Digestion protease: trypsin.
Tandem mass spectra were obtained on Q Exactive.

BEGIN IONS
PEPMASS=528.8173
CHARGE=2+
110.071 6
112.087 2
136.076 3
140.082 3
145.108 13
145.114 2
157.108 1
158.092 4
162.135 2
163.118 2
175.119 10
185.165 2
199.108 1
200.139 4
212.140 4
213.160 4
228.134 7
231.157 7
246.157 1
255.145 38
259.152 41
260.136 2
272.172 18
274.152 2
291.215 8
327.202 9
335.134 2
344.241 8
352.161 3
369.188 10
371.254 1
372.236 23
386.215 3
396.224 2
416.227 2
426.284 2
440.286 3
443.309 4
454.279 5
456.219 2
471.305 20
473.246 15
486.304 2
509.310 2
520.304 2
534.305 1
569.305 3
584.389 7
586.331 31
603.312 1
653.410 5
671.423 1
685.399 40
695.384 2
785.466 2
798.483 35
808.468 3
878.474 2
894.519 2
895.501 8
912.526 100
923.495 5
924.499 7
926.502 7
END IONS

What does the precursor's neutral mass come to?
That works out to 1055.620 Da: (m/z − 1.00728) × 2.

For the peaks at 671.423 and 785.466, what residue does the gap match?
The residue matching the gap of 114.043 is asparagine (N), residue mass 114.043.

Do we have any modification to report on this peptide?
Affirmative: an iTRAQ 4-plex tag on the N-terminus.

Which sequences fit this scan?
[+144.1021]-NIVLSNPR (secure, 99%)

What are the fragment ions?
immonium R-NH3 = 112.087, whole tag = 145.108, y1-H2O = 157.108, y1-NH3 = 158.092, y1 = 175.119, IV-CO internal = 185.165, IV internal = 213.160, a1 = 231.157, y2-NH3 = 255.145, b1 = 259.152, y2 = 272.172, a2 = 344.241, y3-NH3 = 369.188, b2 = 372.236, y3 = 386.215, a3 = 443.309, b3-NH3 = 454.279, y4-NH3 = 456.219, b3 = 471.305, y4 = 473.246, prec-NH3++ = 520.304, y5-NH3 = 569.305, b4 = 584.389, y5 = 586.331, b5-H2O = 653.410, b5 = 671.423, y6 = 685.399, b6 = 785.466, y7 = 798.483

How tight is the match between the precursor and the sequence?
Calculated m/z: 528.8177; error: -0.8 ppm.

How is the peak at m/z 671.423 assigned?
m/z 671.423 is labelled b5, which refers to the first 5 residues (NIVLS), charge 1+.

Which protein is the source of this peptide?
Enoyl-CoA hydratase domain-containing protein 3, mitochondrial (Echdc3, Q9D7J9), residues 58 to 65.